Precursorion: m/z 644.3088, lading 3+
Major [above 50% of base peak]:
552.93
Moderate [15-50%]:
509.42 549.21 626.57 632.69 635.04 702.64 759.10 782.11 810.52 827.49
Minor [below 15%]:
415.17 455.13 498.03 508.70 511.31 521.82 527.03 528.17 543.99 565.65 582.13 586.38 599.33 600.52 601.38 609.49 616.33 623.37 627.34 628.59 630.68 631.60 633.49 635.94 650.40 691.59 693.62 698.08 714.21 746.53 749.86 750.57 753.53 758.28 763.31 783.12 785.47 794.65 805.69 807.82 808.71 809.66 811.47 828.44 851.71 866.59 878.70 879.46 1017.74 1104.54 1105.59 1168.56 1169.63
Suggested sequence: DNNALADIPEDLTNLM[Oxidation]R
Probability correct: 99%
Modified residues: oxidation on M16 | Formula: C79H131N23O31S | Theoretical neutral mass: 1929.9102 Da | Precursor error: -2.9 ppm | Explained intensity: 43% | Backbone bonds with an ion: 10 of 16 | Residues whose order the peaks leave open: D1-N2, P9-D11, N14-R17
Fragment ions: 415.17 = b4+; 528.17 = b5+; 549.21 = y4+; 552.93 = y9++; 599.33 = b6+; 609.49 = y10++; 632.69 = b12-H2O++; 650.40 = y5+; 702.64 = y12++; 714.21 = b7+; 749.86 = y13-H2O++; 759.10 = y13++; 763.31 = y6+; 794.65 = y14++; 851.71 = y15++; 1104.54 = y9+; 1105.59 = y9+ 13C; 1168.56 = b11+; 1169.63 = b11+ 13C

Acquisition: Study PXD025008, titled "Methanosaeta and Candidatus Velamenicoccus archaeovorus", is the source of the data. Sample conditions: run type: fraction series; organism: Methanosaeta and Candidatus Velamenicoccus archaeovorus (enrichment culture); material: cells; medium: methanogenic medium with limonene as carbon source; fraction: gel slice 10. Enzyme: trypsin. Fragment spectra were generated by CID and measured on LTQ Orbitrap Velos. Low-resolution MS/MS; allow 0.5 m/z on fragment masses.